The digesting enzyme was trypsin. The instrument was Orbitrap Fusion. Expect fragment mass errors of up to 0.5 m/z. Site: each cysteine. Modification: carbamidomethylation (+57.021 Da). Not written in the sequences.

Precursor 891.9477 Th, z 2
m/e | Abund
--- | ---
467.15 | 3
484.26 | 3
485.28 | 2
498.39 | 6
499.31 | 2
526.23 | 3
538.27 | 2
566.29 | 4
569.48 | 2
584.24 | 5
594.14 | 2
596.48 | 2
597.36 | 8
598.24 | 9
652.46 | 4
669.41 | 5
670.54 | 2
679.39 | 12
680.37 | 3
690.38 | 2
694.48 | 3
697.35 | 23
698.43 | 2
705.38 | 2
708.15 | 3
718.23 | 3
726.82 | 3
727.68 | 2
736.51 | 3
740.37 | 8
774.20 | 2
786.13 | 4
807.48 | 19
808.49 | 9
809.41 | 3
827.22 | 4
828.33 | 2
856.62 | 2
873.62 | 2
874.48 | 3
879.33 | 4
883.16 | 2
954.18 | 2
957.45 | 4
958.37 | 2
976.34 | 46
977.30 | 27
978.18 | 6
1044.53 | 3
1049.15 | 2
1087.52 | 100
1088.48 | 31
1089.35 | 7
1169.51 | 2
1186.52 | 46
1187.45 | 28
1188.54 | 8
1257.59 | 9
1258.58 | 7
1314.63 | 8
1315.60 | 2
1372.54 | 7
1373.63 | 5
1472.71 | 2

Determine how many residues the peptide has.
The peptide is 17 residues long.

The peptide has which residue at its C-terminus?
Arginine, i.e. R.

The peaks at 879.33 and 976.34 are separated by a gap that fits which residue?
Gap of 97.01 observed, consistent with residue mass 97.05 for proline (P).

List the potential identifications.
{"IVVVDAPLPGSSNDDER": 0.99}

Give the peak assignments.
y11 (1186.52) | y9 (976.34) | y11 isotope (1187.45) | y9 isotope (977.30) | b8 (807.48) | y12 (1257.59) | b8 isotope (808.49) | b6 (597.36) | y12 isotope (1258.58) | y13 (1372.54) | a5 (498.39) | y13 isotope (1373.63) | y8 (879.33) | b7 (694.48) | y6-NH3 (718.23) | b5 (526.23) | y14++ (736.51)